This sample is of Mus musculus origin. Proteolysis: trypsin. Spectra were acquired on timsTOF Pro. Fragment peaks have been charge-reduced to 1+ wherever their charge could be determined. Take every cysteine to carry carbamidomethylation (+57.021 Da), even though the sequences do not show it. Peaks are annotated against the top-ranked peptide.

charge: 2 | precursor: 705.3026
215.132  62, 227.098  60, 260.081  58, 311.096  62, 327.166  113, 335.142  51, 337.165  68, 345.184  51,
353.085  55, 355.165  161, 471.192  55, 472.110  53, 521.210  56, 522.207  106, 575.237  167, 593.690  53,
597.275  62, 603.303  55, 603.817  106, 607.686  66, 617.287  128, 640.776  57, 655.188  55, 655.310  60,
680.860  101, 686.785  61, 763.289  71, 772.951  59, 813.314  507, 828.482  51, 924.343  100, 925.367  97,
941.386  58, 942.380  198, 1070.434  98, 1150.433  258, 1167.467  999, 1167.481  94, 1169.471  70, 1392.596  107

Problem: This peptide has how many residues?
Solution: Peptide length = 11 residues.

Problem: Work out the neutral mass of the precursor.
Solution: The value is 1408.591 Da, the product of (m/z − 1.00728) and 2.

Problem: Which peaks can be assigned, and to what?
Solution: y4 521.210, y6 +YE 813.314, y7 +Q 941.386, y7^2+ 471.192, y8 +E 1070.434, y9 +P 1167.467, y7-17 924.343, y9-17 1150.433, y9-18^2+ 575.237

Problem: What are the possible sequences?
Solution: LEPEQYEDACR
How sure: 0.99

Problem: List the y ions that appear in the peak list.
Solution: y4, y6, y7, y8 and y9.

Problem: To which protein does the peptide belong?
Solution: Phospholipid-transporting ATPase IH (Atp11a, P98197), residues 618 to 628; number of other genes with the same peptide: 1.